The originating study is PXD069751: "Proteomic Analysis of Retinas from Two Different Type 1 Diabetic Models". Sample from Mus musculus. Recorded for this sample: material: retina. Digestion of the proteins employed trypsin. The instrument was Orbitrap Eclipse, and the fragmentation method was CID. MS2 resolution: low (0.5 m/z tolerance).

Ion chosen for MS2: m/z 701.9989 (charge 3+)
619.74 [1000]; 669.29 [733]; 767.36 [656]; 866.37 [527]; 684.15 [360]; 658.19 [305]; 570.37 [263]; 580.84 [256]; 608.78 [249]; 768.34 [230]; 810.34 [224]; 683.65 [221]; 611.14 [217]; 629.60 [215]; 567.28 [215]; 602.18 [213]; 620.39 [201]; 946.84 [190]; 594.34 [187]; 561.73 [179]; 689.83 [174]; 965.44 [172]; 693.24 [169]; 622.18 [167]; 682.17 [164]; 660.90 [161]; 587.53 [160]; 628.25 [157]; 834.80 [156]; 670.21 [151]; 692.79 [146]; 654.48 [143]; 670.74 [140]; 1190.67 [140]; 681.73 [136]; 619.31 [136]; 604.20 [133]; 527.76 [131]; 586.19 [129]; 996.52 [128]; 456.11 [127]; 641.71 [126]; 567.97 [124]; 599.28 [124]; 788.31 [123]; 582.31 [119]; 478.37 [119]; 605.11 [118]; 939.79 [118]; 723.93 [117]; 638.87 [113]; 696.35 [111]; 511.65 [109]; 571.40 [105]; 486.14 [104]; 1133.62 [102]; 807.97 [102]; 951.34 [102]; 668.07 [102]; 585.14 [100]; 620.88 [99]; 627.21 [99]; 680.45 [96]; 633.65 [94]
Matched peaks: [(680.45, "y6"), (767.36, "y7 +S"), (866.37, "y8 +V"), (965.44, "y9 +V"), (1133.62, "y11 +PA"), (567.28, "y11^2"), (1190.67, "y12 +G"), (723.93, "y14^2 +QQ"), (658.19, "b6"), (570.37, "b11^2"), (619.74, "b12^2 +V"), (669.29, "b13^2 +V"), (768.34, "y7 iso1")]
Likeliest peptide: QEEEAAQQGPAVVSPASDYK, probability 0.90
Modifications: none | Precursor error: -0.4 ppm | Bond coverage: 7 of 19 | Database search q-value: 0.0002 | Protein's organism: Mus musculus | Precursor neutral mass: 2102.975 Da | Residues whose order the peaks leave open: Q1-A6, P10-A11, P15-K20